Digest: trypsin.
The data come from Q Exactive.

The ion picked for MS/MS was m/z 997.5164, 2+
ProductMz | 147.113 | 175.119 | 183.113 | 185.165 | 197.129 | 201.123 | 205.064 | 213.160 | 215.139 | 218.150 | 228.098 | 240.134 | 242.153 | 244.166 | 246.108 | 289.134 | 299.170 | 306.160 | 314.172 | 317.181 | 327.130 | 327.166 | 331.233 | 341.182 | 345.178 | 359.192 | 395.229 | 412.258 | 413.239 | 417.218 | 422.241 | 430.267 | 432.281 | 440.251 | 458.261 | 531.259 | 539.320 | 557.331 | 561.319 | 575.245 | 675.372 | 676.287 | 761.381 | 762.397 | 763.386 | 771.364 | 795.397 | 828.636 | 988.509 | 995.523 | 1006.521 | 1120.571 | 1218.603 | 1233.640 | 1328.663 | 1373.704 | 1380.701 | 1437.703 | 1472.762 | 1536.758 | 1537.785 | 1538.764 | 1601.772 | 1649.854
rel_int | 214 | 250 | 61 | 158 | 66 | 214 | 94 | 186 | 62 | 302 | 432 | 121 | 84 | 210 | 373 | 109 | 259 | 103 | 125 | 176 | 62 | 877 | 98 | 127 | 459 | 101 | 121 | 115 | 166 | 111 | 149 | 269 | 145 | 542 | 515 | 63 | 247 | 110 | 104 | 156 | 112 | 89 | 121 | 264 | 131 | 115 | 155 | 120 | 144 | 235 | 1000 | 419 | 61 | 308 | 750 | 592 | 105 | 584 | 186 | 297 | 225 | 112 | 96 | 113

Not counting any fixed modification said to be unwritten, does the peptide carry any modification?
Yes. Modification(s): oxidation on M8.

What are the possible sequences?
SGTVLVGM[Oxidation]LNPFSNETIAK
Confidence: 0.99
Could also be: none

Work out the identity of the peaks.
[(147.113, "y1"), (185.165, "internal VL-CO"), (197.129, "internal TI-H2O"), (201.123, "y2-NH3"), (205.064, "internal GM[Oxidation]"), (213.160, "internal VL"), (215.139, "internal TI"), (218.150, "y2"), (228.098, "b3-H2O"), (246.108, "b3"), (317.181, "a4"), (327.166, "b4-H2O"), (331.233, "y3"), (345.178, "b4"), (417.218, "internal LVGM[Oxidation]"), (430.267, "a5"), (432.281, "y4"), (440.251, "b5-H2O"), (458.261, "b5"), (539.320, "b6-H2O"), (557.331, "b6"), (561.319, "y5"), (575.245, "internal PFSNE"), (675.372, "y6"), (761.381, "b8"), (762.397, "y7"), (988.509, "b10"), (1006.521, "y9"), (1120.571, "y10"), (1233.640, "y11"), (1373.704, "y13-CH4SO"), (1380.701, "y12"), (1437.703, "y13"), (1536.758, "y14"), (1649.854, "y15")]

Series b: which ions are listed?
b3, b4, b5, b6, b8 and b10.

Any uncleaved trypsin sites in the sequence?
No missed cleavages.

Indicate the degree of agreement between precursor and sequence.
The error is -0.4 ppm, given a calculated m/z of 997.5168.

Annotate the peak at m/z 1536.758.
The peak at m/z 1536.758 belongs to y14, i.e. the last 14 residues (VGMLNPFSNETIAK), charge 1+.